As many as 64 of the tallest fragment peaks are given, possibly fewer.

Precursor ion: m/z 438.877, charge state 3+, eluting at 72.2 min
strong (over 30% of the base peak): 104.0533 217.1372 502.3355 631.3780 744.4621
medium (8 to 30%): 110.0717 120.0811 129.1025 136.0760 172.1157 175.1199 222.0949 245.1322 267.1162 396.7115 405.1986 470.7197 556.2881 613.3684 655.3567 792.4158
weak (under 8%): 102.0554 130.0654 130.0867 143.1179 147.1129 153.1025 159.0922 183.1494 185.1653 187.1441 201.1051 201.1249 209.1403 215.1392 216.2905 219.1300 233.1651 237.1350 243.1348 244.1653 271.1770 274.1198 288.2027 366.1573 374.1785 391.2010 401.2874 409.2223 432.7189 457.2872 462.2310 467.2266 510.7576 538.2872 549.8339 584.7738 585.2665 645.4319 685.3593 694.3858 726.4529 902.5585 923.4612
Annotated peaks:
y1 175.1199
y3 409.2223
y4 556.2881
y5 655.3567
y6 792.4158
y6²⁺ 396.7115
y7 923.4612
y7²⁺ 462.2310
y8²⁺ 510.7576
a2 267.1162
int PMH 366.1573
immonium M 104.0533
immonium H 110.0717
immonium F 120.0811
immonium Y 136.0760
Possible sequences: {"MYPMHVFAYR": "near certain"}
Modifications: none
Calculated mass: 1313.6049 Da
Matched intensity: 28%
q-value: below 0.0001
From protein: Peptidyl-glycine alpha-amidating monooxygenase (Pam, P97467)
Protein positions: 230-239
Measured neutral mass: 1313.609 Da
Order not fixed by the main ion series: M1-Y2, A8-Y9
Probably mixed in: MLETILR (2+), giving b2 245.1322, y2 288.2027, y3 401.2874, y4 502.3355, y5 631.3780, y6 744.4621

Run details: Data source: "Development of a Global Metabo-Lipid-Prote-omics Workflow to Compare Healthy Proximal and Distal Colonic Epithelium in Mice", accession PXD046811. The sample is from Mus musculus. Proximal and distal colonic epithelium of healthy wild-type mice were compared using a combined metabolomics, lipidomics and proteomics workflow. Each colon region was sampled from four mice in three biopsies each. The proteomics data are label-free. Recorded for this sample: genotype: wild type; health: healthy. Enzyme: trypsin. Note that the data were acquired on Q Exactive HF-X with HCD fragmentation.